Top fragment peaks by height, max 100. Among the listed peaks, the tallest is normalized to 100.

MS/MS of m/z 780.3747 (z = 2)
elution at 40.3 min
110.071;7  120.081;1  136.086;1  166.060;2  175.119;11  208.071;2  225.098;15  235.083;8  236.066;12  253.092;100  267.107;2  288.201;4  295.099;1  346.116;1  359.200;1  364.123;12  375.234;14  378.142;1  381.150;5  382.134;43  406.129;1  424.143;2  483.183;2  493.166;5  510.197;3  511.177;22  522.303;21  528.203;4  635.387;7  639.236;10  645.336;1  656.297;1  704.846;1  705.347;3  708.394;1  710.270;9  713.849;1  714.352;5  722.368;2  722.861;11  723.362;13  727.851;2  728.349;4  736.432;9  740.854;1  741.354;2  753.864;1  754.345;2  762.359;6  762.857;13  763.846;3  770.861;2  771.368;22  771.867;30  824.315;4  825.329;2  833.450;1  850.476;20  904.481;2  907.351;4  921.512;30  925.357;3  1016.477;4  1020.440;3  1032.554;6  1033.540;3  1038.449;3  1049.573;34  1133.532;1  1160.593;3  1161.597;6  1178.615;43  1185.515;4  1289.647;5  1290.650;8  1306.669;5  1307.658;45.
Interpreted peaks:
y1+ +R 175.12
y2+ +L 288.20
y3+ +S 375.23
y4+ +F 522.30
y5+ +I 635.39
y6+ +T 736.43
y7+ +N 850.48
y8+ +A 921.51
y9+ +Q 1049.57
y10+ +E 1178.62
y11+ +Q[Deamidated] 1307.66
y12++ +H 722.86
b2+ +DH 253.09
b3+ +Q[Deamidated] 382.13
b4+ +E 511.18
b5+ +Q 639.24
b6+ +A 710.27
b7+ +N 824.32
b8+ +T 925.36
b9+ +I 1038.45
b10+ +F 1185.52
y7-NH3+ 833.45
y8-NH3+ 904.48
y9-NH3+ 1032.55
y10-H2O+ 1160.59
y10-NH3+ 1161.60
y11-H2O+ 1289.65
y12-H2O++ 713.85
y12-NH3++ 714.35
b2-H2O+ 235.08
b3-H2O+ 364.12
b4-H2O+ 493.17
b8-H2O+ 907.35
b9-H2O+ 1020.44
a2+ 225.10
a4+ 483.18
prec-H2O++ 771.37
prec-NH3++ 771.87
int HQ[Deamidated] 267.11
imm. H 110.07
imm. F 120.08
y12++ isotope 723.36
y11-H2O+ isotope 1290.65
Shortlist:
* DHQ[Deamidated]EQANTIFSLR (99%)
Mods: deamidation on Q3
Molecular formula: C66H102N20O24
Monoisotopic mass: 1558.7376 Da
Source protein: Caspase recruitment domain-containing protein 9 (CARD9, Q9H257)
Residues: 293-305
Species: Homo sapiens
Observed mass: 1558.735 Da

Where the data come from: The sample comes from Homo sapiens. Proteolytic enzyme: trypsin. Fragmentation was done with HCD.